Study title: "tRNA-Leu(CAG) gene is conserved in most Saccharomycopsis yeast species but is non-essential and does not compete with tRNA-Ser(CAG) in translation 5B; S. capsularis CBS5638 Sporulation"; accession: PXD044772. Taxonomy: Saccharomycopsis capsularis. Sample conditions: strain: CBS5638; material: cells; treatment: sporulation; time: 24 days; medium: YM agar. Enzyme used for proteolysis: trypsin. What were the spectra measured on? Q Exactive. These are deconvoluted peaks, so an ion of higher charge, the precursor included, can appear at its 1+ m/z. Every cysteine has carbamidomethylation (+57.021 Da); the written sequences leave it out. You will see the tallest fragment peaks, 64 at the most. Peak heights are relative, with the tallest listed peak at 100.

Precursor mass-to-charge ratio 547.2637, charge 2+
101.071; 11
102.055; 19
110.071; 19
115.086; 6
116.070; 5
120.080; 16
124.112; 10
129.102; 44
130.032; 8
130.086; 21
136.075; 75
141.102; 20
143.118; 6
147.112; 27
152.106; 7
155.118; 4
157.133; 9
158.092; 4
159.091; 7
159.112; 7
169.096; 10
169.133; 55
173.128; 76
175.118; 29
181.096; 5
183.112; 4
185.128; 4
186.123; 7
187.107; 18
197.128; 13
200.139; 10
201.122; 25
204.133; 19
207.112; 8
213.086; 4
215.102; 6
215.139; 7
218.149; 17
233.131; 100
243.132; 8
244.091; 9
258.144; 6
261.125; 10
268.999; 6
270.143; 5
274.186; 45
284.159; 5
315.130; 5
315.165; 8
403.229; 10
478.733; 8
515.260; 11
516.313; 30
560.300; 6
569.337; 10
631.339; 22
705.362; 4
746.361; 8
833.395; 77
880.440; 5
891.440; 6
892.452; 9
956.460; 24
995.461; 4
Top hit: M(ox)LSDIDGQAK
Reliability: almost certain, 98%
Theoretical neutral mass: 1092.5121 Da | Share of listed intensity explained: 38% | Backbone bonds with an ion: 6 of 9 | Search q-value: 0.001 | Protein: Chromatin modification protein (DASC09_035680, A0AAV5QMY1) | Position in protein: 124-133 | Precursor neutral mass: 1092.513 Da | Termini: one end was not made by the enzyme | Residues whose order the peaks leave open: M1-L2, I5-D6, G7-Q8
Marked peaks:
101.071,immonium Q
129.102,y1-H2O
130.086,y1-NH3
147.112,y1
197.128,b2-CH4SO
200.139,y2-H2O
201.122,y2-NH3
218.149,y2
233.131,a2
261.125,b2
284.159,b3-CH4SO
403.229,y4
515.260,precursor-CH4SO^2
631.339,y6
746.361,y7
833.395,y8